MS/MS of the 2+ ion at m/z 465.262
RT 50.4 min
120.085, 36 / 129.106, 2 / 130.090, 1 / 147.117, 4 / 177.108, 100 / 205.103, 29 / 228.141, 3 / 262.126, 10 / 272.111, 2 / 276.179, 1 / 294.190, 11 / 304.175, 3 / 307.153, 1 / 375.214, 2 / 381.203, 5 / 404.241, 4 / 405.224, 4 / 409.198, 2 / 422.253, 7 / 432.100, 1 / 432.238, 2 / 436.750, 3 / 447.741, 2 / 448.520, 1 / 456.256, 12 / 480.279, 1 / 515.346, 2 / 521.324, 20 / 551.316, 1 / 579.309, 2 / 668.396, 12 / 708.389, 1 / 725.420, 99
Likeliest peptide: GFGFVKFK - toss-up, 60% / anything else - toss-up, 40%
Observed mass: 928.509 Da
Ions assigned:
436.750,y7^2
456.256,precursor-18^2

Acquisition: Origin (species): Homo sapiens. Peptides were produced with trypsin as the protease. The fragments were produced by HCD.